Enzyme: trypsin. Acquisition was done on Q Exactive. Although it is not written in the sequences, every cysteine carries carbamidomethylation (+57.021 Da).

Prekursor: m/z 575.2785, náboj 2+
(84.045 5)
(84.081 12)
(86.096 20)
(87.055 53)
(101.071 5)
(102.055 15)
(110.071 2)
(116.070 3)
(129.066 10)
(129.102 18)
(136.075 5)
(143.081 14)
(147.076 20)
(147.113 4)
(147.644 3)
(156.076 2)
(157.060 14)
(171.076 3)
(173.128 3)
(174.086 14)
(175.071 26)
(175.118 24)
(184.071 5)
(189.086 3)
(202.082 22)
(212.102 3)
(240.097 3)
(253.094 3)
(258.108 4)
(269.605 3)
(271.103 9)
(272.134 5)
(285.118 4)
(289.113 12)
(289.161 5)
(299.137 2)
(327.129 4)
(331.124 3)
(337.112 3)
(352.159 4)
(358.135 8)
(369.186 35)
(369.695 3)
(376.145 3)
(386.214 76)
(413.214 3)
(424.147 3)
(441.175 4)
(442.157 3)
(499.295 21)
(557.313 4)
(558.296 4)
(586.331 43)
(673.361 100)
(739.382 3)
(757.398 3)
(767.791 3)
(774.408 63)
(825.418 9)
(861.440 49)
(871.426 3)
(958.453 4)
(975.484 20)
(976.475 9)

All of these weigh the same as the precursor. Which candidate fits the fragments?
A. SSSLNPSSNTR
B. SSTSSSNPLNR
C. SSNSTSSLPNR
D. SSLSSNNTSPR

C
Matched b and y ions stand at 3 for A, 5 for B, 12 for C and 3 for D.

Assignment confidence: 0.99
Ion assignments: 673.361 [y6], 386.214 [y3], 774.408 [y7], 87.055 [immonium N], 861.440 [y8], 586.331 [y5], 369.186 [y3-NH3], 175.071 [b2], 175.118 [y1], 202.082 [internal SN], 499.295 [y4], 975.484 [y9], 147.076 [a2], 86.096 [immonium L/I], 174.086 [internal SN-CO], 157.060 [b2-H2O], 289.113 [b3], 271.103 [b3-H2O], 358.135 [b4-H2O], 289.161 [y2], 184.071 [internal SN-H2O], 272.134 [y2-NH3], 958.453 [y9-NH3], 171.076 [internal ST-H2O], 212.102 [internal PN], 189.086 [internal ST], 376.145 [b4]